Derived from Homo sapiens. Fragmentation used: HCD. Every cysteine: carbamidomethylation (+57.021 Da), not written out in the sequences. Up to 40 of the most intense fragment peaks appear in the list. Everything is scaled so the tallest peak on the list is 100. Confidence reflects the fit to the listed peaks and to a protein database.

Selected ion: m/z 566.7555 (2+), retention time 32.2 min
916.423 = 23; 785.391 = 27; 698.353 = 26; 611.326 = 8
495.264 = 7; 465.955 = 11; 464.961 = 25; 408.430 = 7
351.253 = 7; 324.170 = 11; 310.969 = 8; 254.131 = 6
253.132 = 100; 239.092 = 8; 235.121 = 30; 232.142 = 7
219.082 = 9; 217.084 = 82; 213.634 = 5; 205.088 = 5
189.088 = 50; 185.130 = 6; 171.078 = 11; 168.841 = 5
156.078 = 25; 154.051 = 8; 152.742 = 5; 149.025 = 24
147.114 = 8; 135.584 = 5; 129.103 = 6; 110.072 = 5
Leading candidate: SEMSSSSLAPH
Confidence in the match: very strong, 99%
Calculated mass: 1131.4866 Da
Precursor mass error: +8.7 ppm
Intensity explained: 71%
Protein match: Polypeptide N-acetylgalactosaminyltransferase 5 (GALNT5, Q7Z7M9)
Location: 364-374
Observed mass: 1131.496 Da
Order not shown by the fragments: S1-E2, S6-L8
Fragment ions:
  110.072 Imm-H
  156.078 y1
  185.130 internal-LA
  189.088 a2
  217.084 b2
  219.082 internal-MS
  235.121 y2-H2O
  253.132 y2
  324.170 y3
  611.326 y6
  698.353 y7
  785.391 y8
  916.423 y9